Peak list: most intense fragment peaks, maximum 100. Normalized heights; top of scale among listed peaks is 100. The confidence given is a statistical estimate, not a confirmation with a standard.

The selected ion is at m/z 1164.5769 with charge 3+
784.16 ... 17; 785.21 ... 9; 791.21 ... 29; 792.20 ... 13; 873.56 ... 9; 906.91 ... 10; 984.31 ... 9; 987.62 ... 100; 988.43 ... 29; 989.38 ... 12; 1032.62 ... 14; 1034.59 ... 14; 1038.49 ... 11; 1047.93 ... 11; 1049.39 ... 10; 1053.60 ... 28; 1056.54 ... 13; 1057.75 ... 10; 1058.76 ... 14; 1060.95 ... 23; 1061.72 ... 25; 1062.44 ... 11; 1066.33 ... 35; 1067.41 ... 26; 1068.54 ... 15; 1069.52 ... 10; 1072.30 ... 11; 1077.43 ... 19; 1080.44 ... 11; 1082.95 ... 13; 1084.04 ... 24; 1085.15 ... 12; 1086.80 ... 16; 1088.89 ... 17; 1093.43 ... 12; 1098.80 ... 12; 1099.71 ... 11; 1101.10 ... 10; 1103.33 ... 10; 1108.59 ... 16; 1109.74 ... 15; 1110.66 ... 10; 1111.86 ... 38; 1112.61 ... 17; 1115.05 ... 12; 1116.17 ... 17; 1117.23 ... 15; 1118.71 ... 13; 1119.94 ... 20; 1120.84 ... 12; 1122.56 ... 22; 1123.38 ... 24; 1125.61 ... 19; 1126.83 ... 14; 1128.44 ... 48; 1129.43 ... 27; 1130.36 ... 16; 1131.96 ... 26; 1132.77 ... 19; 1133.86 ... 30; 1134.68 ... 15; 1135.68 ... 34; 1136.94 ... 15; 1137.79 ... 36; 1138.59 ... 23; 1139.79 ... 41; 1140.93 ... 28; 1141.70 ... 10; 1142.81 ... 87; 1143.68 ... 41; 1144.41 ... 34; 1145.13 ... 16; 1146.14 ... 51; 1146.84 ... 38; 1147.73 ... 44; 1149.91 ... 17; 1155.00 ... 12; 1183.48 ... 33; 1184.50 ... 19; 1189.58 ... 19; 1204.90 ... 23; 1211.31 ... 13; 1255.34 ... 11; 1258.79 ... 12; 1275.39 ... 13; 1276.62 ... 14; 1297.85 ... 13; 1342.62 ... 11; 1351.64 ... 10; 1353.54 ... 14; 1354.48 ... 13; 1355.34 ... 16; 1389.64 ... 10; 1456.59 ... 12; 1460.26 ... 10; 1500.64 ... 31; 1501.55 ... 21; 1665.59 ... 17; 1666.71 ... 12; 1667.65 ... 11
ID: (+57.02)-IWDVNVNSVVSTFPMGSNVLDQQLGC(+57.02)LWQK - 35%
Neutral mass: 3490.709 Da
Peak labels:
y6+	791.21
y6+ isotope	792.20
y15++	873.56
y17++	987.62
y8+	1032.62
y18++	1060.95
y19++	1111.86
y20++	1155.00
b10+	1183.48
b10+ isotope	1184.50
y21++	1204.90
y23++	1297.85

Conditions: The protease used was trypsin. Ions fragmented via CID. The fragment scans are low resolution (about ±0.5 m/z).